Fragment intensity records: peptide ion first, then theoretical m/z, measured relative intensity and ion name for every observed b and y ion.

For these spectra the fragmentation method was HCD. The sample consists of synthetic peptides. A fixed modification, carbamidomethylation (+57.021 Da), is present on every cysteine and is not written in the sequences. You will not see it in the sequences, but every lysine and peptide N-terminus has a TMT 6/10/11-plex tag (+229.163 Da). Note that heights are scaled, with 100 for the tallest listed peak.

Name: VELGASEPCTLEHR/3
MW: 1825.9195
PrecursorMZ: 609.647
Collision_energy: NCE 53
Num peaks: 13
175.119 45 y1
312.178 35 y2
329.239 51 b1
441.220 5 y3
458.281 100 b2
554.305 5 y4
571.365 27 b3
628.387 53 b4
655.352 7 y5
699.424 10 b5
786.456 3 b6
815.383 5 y6
912.436 3 y7

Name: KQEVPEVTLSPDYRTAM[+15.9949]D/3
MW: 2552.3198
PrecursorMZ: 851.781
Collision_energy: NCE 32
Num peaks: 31
281.080 3 y2
294.218 3 b1^2+
358.247 5 b2^2+
422.768 100 b3^2+
472.302 74 b4^2+
492.708 5 y8^2+
520.829 8 b5^2+
536.224 2 y9^2+
585.350 78 b6^2+
587.428 6 b1
634.884 42 b7^2+
685.408 49 b8^2+
715.487 2 b2
741.950 18 b9^2+
772.329 31 y6
785.466 23 b10^2+
805.872 2 y14^2+
844.529 19 b3
887.356 3 y7
891.506 12 b12^2+
943.598 23 b4
973.038 1 b13^2+
984.409 16 y8
1071.441 15 y9
1169.693 4 b6
1184.525 7 y10
1268.761 3 b7
1285.573 8 y11
1369.809 2 b8
1384.641 3 y12
1610.737 4 y14

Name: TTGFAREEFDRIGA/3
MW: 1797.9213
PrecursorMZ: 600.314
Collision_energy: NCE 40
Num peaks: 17
147.076 36 y2
260.160 7 y3
331.218 30 b1
416.262 87 y4
432.250 33 b6^2+
489.287 96 b3
531.289 16 y5
561.293 53 b8^2+
634.827 22 b9^2+
636.355 88 b4
678.357 53 y6
684.339 19 y12^2+
692.341 100 b10^2+
707.393 34 b5
734.863 15 y13^2+
807.400 36 y7
936.442 33 y8

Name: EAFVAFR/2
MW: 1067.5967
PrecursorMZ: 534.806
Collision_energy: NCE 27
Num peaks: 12
175.119 100 y1
322.187 6 y2
359.213 25 b1
393.224 6 y3
430.250 17 b2
492.293 7 y4
577.318 38 b3
639.361 10 y5
676.387 47 b4
710.398 27 y6
747.424 94 b5
894.492 33 b6

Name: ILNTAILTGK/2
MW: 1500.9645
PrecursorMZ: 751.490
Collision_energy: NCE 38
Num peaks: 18
343.254 100 b1
376.276 19 y1
433.297 38 y2
456.338 38 b2
534.345 39 y3
570.381 22 b3
647.429 33 y4
671.429 17 b4
742.466 35 b5
760.513 16 y5
831.550 12 y6
855.550 21 b6
932.598 9 y7
968.634 11 b7
1046.641 12 y8
1069.682 4 b8
1126.703 1 b9
1159.725 14 y9

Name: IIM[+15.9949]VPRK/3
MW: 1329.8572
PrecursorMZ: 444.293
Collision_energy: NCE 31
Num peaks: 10
315.218 27 y3^2+
343.254 43 b1
364.753 14 y4^2+
376.276 59 y1
456.338 100 b2
478.302 14 b6^2+
494.812 31 y6^2+
603.374 84 b3
629.430 6 y3
702.442 22 b4

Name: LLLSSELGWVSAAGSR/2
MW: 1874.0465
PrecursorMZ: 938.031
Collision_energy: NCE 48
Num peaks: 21
175.119 24 y1
262.151 4 y2
319.172 6 y3
343.254 100 b1
390.210 8 y4
456.338 49 b2
461.247 7 y5
548.279 6 y6
569.422 18 b3
647.347 4 y7
656.454 9 b4
743.486 6 b5
833.426 1 y8
872.529 14 b6
890.448 3 y9
985.613 4 b7
1003.532 4 y10
1042.635 8 b8
1219.607 1 y12
1306.639 2 y13
1419.723 1 y14

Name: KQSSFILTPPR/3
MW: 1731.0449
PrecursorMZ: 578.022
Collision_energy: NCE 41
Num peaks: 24
175.119 30 y1
272.172 8 y2
294.218 9 b1^2+
358.247 11 b2^2+
369.224 39 y3
401.763 15 b3^2+
445.279 48 b4^2+
470.272 15 y4
518.813 100 b5^2+
575.355 70 b6^2+
583.356 18 y5
587.428 5 b1
631.897 26 b7^2+
682.421 5 b8^2+
696.440 11 y6
715.487 1 b2
802.519 2 b3
843.509 7 y7
889.551 4 b4
930.541 7 y8
1017.573 7 y9
1036.619 7 b5
1145.631 9 y10
1149.703 3 b6

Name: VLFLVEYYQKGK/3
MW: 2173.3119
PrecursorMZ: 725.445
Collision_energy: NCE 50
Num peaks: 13
329.239 100 b1
376.276 11 y1
433.297 26 y2
442.323 86 b2
589.391 76 b3
702.475 41 b4
790.555 5 y3
801.544 15 b5
918.614 2 y4
923.548 1 y11^2+
930.586 12 b6
1081.677 2 y5
1093.650 2 b7

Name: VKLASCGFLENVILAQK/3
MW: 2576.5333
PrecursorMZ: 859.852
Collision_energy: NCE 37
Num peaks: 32
329.239 9 b1
343.752 7 b2^2+
376.276 45 y1
400.294 11 b3^2+
435.812 17 b4^2+
479.328 11 b5^2+
504.334 37 y2
559.344 26 b6^2+
575.371 68 y3
587.855 84 b7^2+
661.389 100 b8^2+
686.497 14 b2
688.456 58 y4
717.931 53 b9^2+
782.452 62 b10^2+
799.581 11 b3
801.540 39 y5
839.474 57 b11^2+
870.618 11 b4
889.008 12 b12^2+
900.608 7 y6
945.550 1 b13^2+
957.650 8 b5
1014.651 8 y7
1117.680 5 b6
1143.693 6 y8
1174.702 14 b7
1256.778 2 y9
1321.770 14 b8
1434.854 5 b9
1563.897 4 b10
1677.940 4 b11

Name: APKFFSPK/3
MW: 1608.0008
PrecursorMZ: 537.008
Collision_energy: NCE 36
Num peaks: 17
237.168 4 y2^2+
301.207 38 b1
376.276 11 y1
378.263 6 b3^2+
451.797 13 b4^2+
473.328 37 y2
525.331 17 b5^2+
560.361 21 y3
568.847 22 b6^2+
606.381 4 y6^2+
617.373 2 b7^2+
654.908 100 y7^2+
707.429 12 y4
854.497 10 y5
902.586 2 b4
1049.655 3 b5
1136.687 6 b6

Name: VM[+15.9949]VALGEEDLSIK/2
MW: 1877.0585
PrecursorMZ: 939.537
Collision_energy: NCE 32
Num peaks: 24
329.239 68 b1
376.276 100 y1
476.274 29 b2
489.360 31 y2
575.342 24 b3
576.392 43 y3
646.380 37 b4
689.476 92 y4
759.464 31 b5
804.503 21 y5
816.485 8 b6
933.545 21 y6
945.528 11 b7
1062.588 12 y7
1074.570 9 b8
1119.609 62 y8
1189.597 32 b9
1232.694 32 y9
1302.681 10 b10
1303.731 38 y10
1389.713 9 b11
1402.799 14 y11
1502.797 6 b12
1549.834 9 y12

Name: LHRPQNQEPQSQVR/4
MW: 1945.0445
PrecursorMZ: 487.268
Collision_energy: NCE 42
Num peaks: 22
175.119 37 y1
240.660 3 b2^2+
274.187 17 y2
287.847 5 b5^3+
318.711 20 b3^2+
325.861 15 b6^3+
343.254 18 b1
357.698 8 y6^2+
367.237 4 b4^2+
368.547 3 b7^3+
402.246 17 y3
431.266 31 b5^2+
488.288 98 b6^2+
489.278 100 y4
552.317 61 b7^2+
607.300 2 y10^2+
616.839 32 b8^2+
617.337 50 y5
636.414 3 b3
665.365 5 b9^2+
714.389 45 y6
975.569 2 b6